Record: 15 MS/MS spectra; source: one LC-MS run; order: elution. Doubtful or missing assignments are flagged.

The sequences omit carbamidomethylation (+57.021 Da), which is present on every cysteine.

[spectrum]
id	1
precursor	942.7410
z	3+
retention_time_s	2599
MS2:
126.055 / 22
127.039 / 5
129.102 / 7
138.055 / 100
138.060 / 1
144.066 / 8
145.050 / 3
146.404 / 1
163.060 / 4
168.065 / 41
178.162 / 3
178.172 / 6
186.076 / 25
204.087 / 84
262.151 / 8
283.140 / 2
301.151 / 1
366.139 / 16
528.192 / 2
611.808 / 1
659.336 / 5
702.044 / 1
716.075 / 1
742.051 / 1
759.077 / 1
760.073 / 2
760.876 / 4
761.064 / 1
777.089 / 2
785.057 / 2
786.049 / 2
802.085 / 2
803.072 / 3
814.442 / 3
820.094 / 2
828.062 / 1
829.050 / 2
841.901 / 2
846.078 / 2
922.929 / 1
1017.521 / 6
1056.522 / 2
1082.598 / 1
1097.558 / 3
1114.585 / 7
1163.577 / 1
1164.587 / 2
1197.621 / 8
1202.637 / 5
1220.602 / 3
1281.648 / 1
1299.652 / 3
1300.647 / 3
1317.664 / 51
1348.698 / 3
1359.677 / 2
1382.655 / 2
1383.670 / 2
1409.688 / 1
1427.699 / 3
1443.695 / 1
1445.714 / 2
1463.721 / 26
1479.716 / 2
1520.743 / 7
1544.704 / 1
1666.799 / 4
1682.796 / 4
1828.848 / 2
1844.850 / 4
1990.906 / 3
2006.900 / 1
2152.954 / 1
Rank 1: DGKPLLNDSR with an N-glycan of about 1712 Da, composition not settled (confidence 0.90)
Neutral mass: 2825.201 Da
Peak labels: 262.151 [y(2)]; 814.442 [y(7)]; 301.151 [b(3)]; 283.140 [b(3)-H2O]; 138.055 [ox HexNAc fragment]; 144.066 [ox HexNAc fragment]; 168.065 [ox HexNAc-2H2O]; 186.076 [ox HexNAc-H2O]; 204.087 [ox HexNAc]; 366.139 [ox HexHexNAc]; 528.192 [ox Hex2HexNAc]; 659.336 [Y1^2+]; 760.876 [Y2^2+]; 841.901 [Y3^2+]; 922.929 [Y4^2+]; 1114.585 [Y0]; 1317.664 [Y1]; 1463.721 [Y1+Fuc]; 1520.743 [Y2]; 1666.799 [Y2+Fuc]; 1682.796 [Y3]; 1844.850 [Y4]; 2006.900 [Y5]

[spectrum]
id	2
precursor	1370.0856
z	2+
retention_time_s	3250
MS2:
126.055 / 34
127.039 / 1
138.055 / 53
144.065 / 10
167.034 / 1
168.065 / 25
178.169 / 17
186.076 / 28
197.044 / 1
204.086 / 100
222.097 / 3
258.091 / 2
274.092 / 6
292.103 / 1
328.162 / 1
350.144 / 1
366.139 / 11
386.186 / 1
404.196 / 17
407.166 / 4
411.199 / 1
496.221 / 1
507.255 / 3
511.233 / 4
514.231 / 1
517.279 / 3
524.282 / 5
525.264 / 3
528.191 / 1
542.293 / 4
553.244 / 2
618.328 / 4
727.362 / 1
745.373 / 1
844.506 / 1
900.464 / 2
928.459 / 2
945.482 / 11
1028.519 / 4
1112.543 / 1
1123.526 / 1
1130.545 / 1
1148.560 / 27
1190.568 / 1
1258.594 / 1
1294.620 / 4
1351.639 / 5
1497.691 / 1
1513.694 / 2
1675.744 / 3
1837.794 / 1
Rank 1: GGNVTLPCK with an N-glycan of about 1794 Da, composition not settled (confidence 0.90)
Neutral mass: 2738.157 Da
Peak labels: 404.196 [y(3)]; 517.279 [y(4)]; 618.328 [y(5)]; 328.162 [b(4)]; 542.293 [b(6)]; 386.186 [y(3)-H2O]; 411.199 [b(5)-H2O]; 524.282 [b(6)-H2O]; 525.264 [b(6)-NH3]; 138.055 [ox HexNAc fragment]; 144.065 [ox HexNAc fragment]; 168.065 [ox HexNAc-2H2O]; 186.076 [ox HexNAc-H2O]; 204.086 [ox HexNAc]; 366.139 [ox HexHexNAc]; 528.191 [ox Hex2HexNAc]; 945.482 [Y0]; 1148.560 [Y1]; 1294.620 [Y1+Fuc]; 1351.639 [Y2]; 1497.691 [Y2+Fuc]; 1513.694 [Y3]; 1675.744 [Y4]; 1837.794 [Y5]; 258.091 [internal PC]

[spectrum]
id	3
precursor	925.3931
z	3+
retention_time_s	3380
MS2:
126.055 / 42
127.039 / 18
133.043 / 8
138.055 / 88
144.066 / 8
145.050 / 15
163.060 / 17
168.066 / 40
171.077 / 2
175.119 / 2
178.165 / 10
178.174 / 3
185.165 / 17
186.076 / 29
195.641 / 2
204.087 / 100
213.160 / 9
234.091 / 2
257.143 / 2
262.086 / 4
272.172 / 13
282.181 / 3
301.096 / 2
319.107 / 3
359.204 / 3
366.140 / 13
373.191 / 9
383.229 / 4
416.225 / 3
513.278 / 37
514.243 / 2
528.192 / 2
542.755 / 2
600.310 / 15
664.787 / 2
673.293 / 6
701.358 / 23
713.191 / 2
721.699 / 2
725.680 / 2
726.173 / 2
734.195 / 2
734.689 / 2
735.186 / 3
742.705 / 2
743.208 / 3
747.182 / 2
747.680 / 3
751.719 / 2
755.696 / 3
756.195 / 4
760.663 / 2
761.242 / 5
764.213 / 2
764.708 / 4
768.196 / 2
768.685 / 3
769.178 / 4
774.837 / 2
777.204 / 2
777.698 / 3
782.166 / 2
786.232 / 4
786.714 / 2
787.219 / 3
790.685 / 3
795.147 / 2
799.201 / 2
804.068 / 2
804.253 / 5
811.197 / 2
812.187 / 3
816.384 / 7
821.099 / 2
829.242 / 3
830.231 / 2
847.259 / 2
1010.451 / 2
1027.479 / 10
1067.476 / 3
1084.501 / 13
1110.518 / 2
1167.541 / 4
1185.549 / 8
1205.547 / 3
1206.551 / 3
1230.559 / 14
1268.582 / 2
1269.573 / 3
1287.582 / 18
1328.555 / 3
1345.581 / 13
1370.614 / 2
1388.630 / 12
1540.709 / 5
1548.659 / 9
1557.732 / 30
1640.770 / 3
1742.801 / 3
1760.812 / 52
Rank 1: VICTGPN[Glycan:HexNAc2Hex5]DTSPGSPR (confidence 0.90)
Calculated mass: 2773.1482 Da | Bond coverage: 12 of 14 | Neutral mass: 2773.157 Da
Peak labels: 175.119 [y(1)]; 272.172 [y(2)]; 359.204 [y(3)]; 416.225 [y(4)]; 513.278 [y(5)]; 257.143 [y(5)^2+]; 600.310 [y(6)]; 701.358 [y(7)]; 816.384 [y(8)]; 1027.479 [y(10)]; 514.243 [y(10)^2+]; 1084.501 [y(11)]; 542.755 [y(11)^2+]; 1185.549 [y(12)]; 1345.581 [y(13)]; 673.293 [y(13)^2+]; 213.160 [b(2)]; 373.191 [b(3)]; 1010.451 [y(10)-NH3]; 1067.476 [y(11)-NH3]; 1167.541 [y(12)-H2O]; 1328.555 [y(13)-NH3]; 664.787 [y(13)-NH3^2+]; 185.165 [a(2)]; 138.055 [ox HexNAc fragment]; 144.066 [ox HexNAc fragment]; 168.066 [ox HexNAc-2H2O]; 186.076 [ox HexNAc-H2O]; 204.087 [ox HexNAc]; 366.140 [ox HexHexNAc]; 528.192 [ox Hex2HexNAc]; 1557.732 [Y0]; 1760.812 [Y1]; 234.091 [internal CT-CO]; 262.086 [internal CT]; 301.096 [internal CTG-H2O]; 319.107 [internal CTG]; 133.043 [C(cam) immonium]

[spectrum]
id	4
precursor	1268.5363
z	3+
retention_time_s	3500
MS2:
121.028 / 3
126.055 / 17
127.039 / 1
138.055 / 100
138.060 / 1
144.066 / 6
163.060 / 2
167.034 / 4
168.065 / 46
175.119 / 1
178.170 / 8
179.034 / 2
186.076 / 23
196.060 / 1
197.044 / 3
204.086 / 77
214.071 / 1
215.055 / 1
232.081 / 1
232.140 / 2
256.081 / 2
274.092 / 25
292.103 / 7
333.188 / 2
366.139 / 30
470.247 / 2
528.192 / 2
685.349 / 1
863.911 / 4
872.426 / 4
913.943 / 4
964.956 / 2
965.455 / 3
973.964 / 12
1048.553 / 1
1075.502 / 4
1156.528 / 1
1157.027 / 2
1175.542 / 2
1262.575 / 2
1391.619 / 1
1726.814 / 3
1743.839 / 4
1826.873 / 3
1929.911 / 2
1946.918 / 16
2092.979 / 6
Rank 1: VLTNQESPYQN[Glycan:HexNAc4Hex5Fuc1NeuAc1]HTGR (confidence 0.90)
Calculated mass: 3802.5685 Da | Bond coverage: 5 of 14 | Neutral mass: 3802.587 Da
Peak labels: 175.119 [y(1)]; 232.140 [y(2)]; 333.188 [y(3)]; 470.247 [y(4)]; 685.349 [b(6)]; 138.055 [ox HexNAc fragment]; 144.066 [ox HexNAc fragment]; 168.065 [ox HexNAc-2H2O]; 186.076 [ox HexNAc-H2O]; 204.086 [ox HexNAc]; 274.092 [ox NeuAc-H2O]; 292.103 [ox NeuAc]; 366.139 [ox HexHexNAc]; 528.192 [ox Hex2HexNAc]; 872.426 [Y0^2+]; 973.964 [Y1^2+]; 1075.502 [Y2^2+]; 1156.528 [Y3^2+]; 1743.839 [Y0]; 1946.918 [Y1]; 2092.979 [Y1+Fuc]; 1157.027 [Y3^2+ isotope]

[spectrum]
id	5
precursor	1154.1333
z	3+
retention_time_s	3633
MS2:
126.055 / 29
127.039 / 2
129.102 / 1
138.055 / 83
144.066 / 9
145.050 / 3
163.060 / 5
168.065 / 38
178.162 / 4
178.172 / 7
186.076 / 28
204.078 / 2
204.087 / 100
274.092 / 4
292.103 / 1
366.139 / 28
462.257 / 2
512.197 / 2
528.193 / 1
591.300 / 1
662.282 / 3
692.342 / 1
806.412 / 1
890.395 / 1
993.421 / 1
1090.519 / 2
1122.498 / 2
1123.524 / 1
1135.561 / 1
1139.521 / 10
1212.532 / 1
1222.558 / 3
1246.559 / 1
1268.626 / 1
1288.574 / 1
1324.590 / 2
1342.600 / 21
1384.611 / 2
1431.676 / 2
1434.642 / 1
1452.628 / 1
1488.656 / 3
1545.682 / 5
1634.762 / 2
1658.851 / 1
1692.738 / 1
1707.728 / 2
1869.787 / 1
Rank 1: GENFTETDVK plus an N-glycan near 2321 Da; its composition is open (confidence 0.90)
Neutral mass: 3459.378 Da
Peak labels: 462.257 [y(4)]; 591.300 [y(5)]; 692.342 [y(6)]; 993.421 [b(9)]; 129.102 [y(1)-H2O]; 138.055 [ox HexNAc fragment]; 144.066 [ox HexNAc fragment]; 168.065 [ox HexNAc-2H2O]; 186.076 [ox HexNAc-H2O]; 204.087 [ox HexNAc]; 366.139 [ox HexHexNAc]; 512.197 [ox HexHexNAcFuc]; 528.193 [ox Hex2HexNAc]; 1139.521 [Y0]; 1342.600 [Y1]; 1488.656 [Y1+Fuc]; 1545.682 [Y2]; 1707.728 [Y3]; 1869.787 [Y4]

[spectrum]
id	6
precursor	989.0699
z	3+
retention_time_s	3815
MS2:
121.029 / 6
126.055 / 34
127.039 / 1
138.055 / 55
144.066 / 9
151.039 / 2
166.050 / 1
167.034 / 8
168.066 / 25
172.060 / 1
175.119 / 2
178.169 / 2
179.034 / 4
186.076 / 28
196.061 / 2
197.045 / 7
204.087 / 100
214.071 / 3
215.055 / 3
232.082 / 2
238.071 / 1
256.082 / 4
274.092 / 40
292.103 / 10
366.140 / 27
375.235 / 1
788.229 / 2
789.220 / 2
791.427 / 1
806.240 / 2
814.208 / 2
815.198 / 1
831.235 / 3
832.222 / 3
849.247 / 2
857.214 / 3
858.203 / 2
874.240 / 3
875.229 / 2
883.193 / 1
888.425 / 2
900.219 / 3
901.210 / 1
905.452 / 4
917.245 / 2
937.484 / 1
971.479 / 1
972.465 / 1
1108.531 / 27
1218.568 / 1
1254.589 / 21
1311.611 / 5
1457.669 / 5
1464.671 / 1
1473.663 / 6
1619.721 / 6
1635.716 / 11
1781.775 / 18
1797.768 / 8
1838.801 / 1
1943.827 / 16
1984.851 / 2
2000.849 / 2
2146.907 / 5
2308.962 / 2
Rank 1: AMDN[Glycan:HexNAc4Hex5Fuc1NeuAc1]VTVR (confidence 0.90)
Calculated mass: 2964.1786 Da | Bond coverage: 2 of 7 | Neutral mass: 2964.188 Da
Peak labels: 175.119 [y(1)]; 375.235 [y(3)]; 138.055 [ox HexNAc fragment]; 144.066 [ox HexNAc fragment]; 168.066 [ox HexNAc-2H2O]; 186.076 [ox HexNAc-H2O]; 204.087 [ox HexNAc]; 274.092 [ox NeuAc-H2O]; 292.103 [ox NeuAc]; 366.140 [ox HexHexNAc]; 905.452 [Y0]; 1108.531 [Y1]; 1254.589 [Y1+Fuc]; 1311.611 [Y2]; 1457.669 [Y2+Fuc]; 1473.663 [Y3]; 1635.716 [Y4]; 1797.768 [Y5]

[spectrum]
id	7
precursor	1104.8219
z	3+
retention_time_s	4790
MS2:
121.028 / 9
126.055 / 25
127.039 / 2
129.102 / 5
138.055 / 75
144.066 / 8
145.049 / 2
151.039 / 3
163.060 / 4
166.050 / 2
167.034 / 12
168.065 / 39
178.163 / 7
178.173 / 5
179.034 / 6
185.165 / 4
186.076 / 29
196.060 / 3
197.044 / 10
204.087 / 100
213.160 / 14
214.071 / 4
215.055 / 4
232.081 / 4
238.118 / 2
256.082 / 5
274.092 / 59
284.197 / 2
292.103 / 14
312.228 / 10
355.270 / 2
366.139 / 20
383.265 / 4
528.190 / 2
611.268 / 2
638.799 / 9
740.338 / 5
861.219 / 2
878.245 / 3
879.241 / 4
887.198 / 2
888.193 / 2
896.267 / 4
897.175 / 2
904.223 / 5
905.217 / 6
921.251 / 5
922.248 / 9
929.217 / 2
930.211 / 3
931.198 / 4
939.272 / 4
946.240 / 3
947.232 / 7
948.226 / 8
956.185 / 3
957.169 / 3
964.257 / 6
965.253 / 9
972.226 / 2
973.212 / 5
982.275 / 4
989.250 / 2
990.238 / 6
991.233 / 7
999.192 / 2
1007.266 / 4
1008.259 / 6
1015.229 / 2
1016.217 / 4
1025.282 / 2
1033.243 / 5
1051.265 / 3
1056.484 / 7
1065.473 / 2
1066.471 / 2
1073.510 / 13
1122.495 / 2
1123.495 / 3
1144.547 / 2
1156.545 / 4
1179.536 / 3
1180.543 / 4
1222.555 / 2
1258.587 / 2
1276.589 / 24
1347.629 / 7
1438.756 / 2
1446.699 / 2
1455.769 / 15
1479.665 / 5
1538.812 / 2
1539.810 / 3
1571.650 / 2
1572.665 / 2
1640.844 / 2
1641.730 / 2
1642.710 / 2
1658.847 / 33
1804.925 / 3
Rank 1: VLVAPPSEEANTTK, glycosylated (about 1857 Da of glycan, composition uncertain) (confidence 0.90)
Neutral mass: 3311.444 Da
Peak labels: 1073.510 [y(10)]; 1144.547 [y(11)]; 213.160 [b(2)]; 312.228 [b(3)]; 383.265 [b(4)]; 129.102 [y(1)-H2O]; 1056.484 [y(10)-NH3]; 185.165 [a(2)]; 355.270 [a(4)]; 138.055 [ox HexNAc fragment]; 144.066 [ox HexNAc fragment]; 168.065 [ox HexNAc-2H2O]; 186.076 [ox HexNAc-H2O]; 204.087 [ox HexNAc]; 274.092 [ox NeuAc-H2O]; 292.103 [ox NeuAc]; 366.139 [ox HexHexNAc]; 528.190 [ox Hex2HexNAc]; 1455.769 [Y0]; 1658.847 [Y1]; 284.197 [internal LVA]; 611.268 [internal PPSEEA]

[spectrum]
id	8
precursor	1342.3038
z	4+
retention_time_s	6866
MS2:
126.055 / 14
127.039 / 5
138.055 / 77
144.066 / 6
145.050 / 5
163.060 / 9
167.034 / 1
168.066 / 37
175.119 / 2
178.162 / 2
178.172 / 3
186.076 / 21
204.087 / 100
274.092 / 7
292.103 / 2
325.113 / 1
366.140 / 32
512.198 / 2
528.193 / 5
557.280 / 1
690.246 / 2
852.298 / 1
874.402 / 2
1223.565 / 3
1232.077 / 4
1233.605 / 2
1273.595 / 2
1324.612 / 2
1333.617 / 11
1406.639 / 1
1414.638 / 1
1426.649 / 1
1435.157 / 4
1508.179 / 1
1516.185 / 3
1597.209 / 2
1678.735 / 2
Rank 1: unidentified
Neutral mass: 5365.186 Da

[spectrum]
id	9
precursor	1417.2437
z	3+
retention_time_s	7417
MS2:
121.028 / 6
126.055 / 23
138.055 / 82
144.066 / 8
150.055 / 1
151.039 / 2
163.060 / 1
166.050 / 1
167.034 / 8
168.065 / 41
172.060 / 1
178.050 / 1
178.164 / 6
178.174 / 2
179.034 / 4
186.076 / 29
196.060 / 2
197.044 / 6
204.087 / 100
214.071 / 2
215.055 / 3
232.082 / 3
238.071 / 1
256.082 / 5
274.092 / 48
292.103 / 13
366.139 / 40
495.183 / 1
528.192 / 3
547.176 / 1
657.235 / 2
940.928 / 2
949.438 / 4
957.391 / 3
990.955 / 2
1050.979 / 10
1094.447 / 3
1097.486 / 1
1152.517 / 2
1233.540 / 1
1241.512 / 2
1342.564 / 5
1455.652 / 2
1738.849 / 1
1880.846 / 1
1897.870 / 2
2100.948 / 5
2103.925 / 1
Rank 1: GNGTLITFHSAFQCCGK, glycosylated (about 2352 Da of glycan, composition uncertain) (confidence 0.90)
Neutral mass: 4248.709 Da
Peak labels: 957.391 [y(8)]; 1094.447 [y(9)]; 1241.512 [y(10)]; 1342.564 [y(11)]; 1455.652 [y(12)]; 138.055 [ox HexNAc fragment]; 144.066 [ox HexNAc fragment]; 168.065 [ox HexNAc-2H2O]; 186.076 [ox HexNAc-H2O]; 204.087 [ox HexNAc]; 274.092 [ox NeuAc-H2O]; 292.103 [ox NeuAc]; 366.139 [ox HexHexNAc]; 528.192 [ox Hex2HexNAc]; 657.235 [ox HexHexNAcNeuAc]; 949.438 [Y0^2+]; 1050.979 [Y1^2+]; 1152.517 [Y2^2+]; 1233.540 [Y3^2+]; 1897.870 [Y0]; 2100.948 [Y1]

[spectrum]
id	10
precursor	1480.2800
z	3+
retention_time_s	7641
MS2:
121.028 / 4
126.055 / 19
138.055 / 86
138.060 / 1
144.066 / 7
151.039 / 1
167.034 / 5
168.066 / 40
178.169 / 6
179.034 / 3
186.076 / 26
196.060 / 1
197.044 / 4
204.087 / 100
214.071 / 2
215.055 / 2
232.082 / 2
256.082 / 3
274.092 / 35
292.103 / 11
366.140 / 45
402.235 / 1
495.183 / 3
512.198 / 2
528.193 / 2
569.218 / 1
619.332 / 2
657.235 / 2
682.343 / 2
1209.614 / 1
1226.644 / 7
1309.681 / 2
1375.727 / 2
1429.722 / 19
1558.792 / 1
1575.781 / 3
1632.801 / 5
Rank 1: unknown
Neutral mass: 4437.818 Da

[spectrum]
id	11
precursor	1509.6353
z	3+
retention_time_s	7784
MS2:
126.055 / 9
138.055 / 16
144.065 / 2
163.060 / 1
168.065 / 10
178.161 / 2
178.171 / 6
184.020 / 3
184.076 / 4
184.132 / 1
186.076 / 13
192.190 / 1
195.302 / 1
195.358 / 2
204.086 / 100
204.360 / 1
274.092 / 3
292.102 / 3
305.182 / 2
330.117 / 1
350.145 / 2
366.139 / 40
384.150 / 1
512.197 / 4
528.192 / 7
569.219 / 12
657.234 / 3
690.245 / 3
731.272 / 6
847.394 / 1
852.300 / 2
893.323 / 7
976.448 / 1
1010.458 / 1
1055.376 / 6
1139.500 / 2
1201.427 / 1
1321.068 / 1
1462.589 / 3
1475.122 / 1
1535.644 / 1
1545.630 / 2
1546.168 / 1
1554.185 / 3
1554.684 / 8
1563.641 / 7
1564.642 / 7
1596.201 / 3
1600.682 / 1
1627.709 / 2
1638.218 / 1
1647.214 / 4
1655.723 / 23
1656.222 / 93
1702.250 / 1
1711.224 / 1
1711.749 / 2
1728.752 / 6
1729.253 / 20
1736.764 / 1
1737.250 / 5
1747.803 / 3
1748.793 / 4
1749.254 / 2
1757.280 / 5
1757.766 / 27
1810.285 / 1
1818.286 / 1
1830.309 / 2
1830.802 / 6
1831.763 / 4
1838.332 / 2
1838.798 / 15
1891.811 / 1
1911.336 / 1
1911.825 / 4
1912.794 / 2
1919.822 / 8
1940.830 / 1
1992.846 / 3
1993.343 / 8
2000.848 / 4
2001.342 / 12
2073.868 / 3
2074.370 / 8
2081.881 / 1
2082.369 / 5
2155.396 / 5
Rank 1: LQAQDSGFYECYTPSTDTQYLGNYSAK, glycosylated (about 1420 Da of glycan, composition uncertain) (confidence 0.90)
Neutral mass: 4525.884 Da
Peak labels: 305.182 [y(3)]; 847.394 [b(8)]; 1010.458 [b(9)]; 1139.500 [b(10)]; 1462.589 [b(12)]; 1563.641 [b(13)]; 1545.630 [b(13)-H2O]; 1831.763 [b(16)-NH3]; 1535.644 [a(13)]; 138.055 [ox HexNAc fragment]; 144.065 [ox HexNAc fragment]; 168.065 [ox HexNAc-2H2O]; 186.076 [ox HexNAc-H2O]; 204.086 [ox HexNAc]; 366.139 [ox HexHexNAc]; 528.192 [ox Hex2HexNAc]; 1554.185 [Y0^2+]; 1655.723 [Y1^2+]; 1554.684 [Y0^2+ isotope]; 1564.642 [b(13) isotope]

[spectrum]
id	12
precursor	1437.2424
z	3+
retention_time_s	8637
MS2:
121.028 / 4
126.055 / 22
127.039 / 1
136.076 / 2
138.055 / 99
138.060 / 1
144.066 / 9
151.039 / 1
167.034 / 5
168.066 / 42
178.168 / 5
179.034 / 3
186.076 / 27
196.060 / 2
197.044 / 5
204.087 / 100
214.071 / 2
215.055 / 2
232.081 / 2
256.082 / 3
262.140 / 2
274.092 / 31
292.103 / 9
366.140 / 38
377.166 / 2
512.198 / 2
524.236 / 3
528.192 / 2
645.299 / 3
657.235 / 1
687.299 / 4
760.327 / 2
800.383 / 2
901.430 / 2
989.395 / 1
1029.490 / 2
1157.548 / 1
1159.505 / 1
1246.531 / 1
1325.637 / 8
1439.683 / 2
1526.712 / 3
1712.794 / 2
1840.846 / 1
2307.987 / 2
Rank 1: no peptide assigned
Neutral mass: 4308.705 Da

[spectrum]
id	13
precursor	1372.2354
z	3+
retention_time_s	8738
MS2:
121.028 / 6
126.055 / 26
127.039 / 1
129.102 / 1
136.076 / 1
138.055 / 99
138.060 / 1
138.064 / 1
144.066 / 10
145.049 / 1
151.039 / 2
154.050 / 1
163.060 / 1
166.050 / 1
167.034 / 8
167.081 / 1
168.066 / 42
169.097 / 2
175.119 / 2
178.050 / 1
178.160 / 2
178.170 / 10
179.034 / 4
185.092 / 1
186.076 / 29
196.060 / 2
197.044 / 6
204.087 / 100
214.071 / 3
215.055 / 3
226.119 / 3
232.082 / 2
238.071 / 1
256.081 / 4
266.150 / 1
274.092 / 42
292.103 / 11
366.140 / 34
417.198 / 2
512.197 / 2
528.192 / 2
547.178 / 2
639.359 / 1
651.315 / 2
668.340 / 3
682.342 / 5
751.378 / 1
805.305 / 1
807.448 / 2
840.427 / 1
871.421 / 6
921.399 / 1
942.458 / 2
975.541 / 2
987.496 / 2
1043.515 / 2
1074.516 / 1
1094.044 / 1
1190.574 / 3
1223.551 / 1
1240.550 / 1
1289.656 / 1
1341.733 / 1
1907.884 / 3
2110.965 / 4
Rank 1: SLDNDNYVFTAPYFNK with an N-glycan of about 2206 Da, composition not settled, taking the precursor as the M+1 isotope peak (confidence 0.90)
Neutral mass: 4113.684 Da
Peak labels: 668.340 [y(5)]; 840.427 [y(7)]; 987.496 [y(8)]; 682.342 [y(11)^2+]; 921.399 [b(8)]; 1240.550 [b(11)]; 129.102 [y(1)-H2O]; 651.315 [y(5)-NH3]; 805.305 [b(7)-NH3]; 138.055 [ox HexNAc fragment]; 144.066 [ox HexNAc fragment]; 168.066 [ox HexNAc-2H2O]; 186.076 [ox HexNAc-H2O]; 204.087 [ox HexNAc]; 274.092 [ox NeuAc-H2O]; 292.103 [ox NeuAc]; 366.140 [ox HexHexNAc]; 512.197 [ox HexHexNAcFuc]; 528.192 [ox Hex2HexNAc]; 1907.884 [Y0]; 2110.965 [Y1]; 169.097 [internal AP]; 136.076 [Y immonium]

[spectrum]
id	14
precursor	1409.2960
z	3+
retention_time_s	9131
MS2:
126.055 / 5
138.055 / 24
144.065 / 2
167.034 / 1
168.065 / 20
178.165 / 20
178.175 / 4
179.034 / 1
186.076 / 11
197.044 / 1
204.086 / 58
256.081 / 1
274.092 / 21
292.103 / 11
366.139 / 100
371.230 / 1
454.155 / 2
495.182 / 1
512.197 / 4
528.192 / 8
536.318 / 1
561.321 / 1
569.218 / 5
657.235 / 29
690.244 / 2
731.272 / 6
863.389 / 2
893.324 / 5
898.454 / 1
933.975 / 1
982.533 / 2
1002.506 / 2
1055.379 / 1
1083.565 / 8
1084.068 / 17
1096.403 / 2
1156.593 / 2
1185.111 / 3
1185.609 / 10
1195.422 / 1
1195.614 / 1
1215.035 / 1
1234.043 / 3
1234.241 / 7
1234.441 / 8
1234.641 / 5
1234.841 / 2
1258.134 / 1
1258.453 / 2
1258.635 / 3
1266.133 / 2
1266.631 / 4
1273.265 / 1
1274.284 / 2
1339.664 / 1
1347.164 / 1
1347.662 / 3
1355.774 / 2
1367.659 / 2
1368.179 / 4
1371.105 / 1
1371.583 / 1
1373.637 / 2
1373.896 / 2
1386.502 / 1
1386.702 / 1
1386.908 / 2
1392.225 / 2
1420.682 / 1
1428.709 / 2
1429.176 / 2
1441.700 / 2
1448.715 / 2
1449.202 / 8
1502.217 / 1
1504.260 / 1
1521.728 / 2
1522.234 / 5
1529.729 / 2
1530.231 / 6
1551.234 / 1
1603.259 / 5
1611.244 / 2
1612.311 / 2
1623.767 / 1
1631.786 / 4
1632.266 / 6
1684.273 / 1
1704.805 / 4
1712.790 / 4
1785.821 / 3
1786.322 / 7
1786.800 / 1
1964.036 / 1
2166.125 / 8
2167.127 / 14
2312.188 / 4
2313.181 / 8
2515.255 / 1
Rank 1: unidentified
Neutral mass: 4224.866 Da

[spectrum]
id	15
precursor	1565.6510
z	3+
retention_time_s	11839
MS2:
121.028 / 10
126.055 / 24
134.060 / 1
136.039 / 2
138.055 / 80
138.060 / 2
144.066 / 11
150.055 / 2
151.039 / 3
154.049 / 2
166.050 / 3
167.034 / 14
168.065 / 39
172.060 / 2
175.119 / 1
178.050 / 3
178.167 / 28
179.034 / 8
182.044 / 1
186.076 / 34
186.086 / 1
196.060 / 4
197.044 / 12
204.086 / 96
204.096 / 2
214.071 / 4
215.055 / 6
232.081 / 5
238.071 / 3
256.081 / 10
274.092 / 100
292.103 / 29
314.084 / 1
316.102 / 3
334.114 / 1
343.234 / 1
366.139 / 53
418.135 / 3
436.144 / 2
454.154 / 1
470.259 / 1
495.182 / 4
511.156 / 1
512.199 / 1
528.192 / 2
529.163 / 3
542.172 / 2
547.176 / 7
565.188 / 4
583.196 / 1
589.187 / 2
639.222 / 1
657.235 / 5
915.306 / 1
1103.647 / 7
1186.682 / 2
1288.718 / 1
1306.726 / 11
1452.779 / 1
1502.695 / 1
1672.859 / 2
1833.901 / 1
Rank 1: unknown
Neutral mass: 4693.931 Da

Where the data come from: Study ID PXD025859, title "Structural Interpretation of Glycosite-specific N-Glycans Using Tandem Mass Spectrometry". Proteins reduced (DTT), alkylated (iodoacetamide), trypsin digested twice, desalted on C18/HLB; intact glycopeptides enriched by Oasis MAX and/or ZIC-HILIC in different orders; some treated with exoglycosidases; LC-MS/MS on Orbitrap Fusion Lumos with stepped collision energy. Sample details: organism: Mus musculus; material: brain; treatment: untreated; extract: C18 desalting, MAX then HILIC glycopeptide enrichment. Digestion was done with trypsin. Note that the data were acquired on Orbitrap Fusion Lumos with HCD fragmentation.